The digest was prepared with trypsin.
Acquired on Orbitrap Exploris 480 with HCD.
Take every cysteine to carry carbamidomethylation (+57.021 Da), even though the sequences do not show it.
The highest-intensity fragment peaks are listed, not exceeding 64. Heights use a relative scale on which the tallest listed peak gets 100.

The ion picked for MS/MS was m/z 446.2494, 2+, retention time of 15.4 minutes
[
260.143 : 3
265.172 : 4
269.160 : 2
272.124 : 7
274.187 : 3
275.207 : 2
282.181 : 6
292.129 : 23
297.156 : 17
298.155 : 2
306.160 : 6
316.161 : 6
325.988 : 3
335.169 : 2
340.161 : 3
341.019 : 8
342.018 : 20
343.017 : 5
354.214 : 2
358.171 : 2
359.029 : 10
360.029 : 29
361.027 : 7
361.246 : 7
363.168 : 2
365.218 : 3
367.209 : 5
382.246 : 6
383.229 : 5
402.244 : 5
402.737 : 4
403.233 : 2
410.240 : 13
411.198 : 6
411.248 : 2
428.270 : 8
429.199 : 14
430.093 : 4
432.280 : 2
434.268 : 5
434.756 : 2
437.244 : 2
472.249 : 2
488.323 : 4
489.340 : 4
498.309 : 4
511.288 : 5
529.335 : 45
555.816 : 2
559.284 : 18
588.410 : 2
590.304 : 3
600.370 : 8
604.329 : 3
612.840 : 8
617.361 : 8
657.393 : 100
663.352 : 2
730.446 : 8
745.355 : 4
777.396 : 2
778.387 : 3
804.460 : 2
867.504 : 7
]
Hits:
1. SFGAPAITK, probability 0.99
Formula: C41H66N10O12; Monoisotopic mass: 890.4862 Da; Bond coverage: 6 of 8; Order not shown by the fragments: I7-K9
Identified fragments: 265.172 (y5(2+)), 282.181 (int. PAI), 292.129 (b3), 297.156 (int. GAPA), 335.169 (a4), 361.246 (y3), 363.168 (b4), 383.229 (int. PAIT), 402.737 (y8(2+)), 432.280 (y4), 437.244 (parent-H2O(2+)), 529.335 (y5), 600.370 (y6), 657.393 (y7), 804.460 (y8)
Apparently also in the isolation window: INDKHIETIVR (3+, m/z 446.59): 274.187 (y2), 488.323 (y4), 617.361 (y5), 730.446 (y6), 867.504 (y7)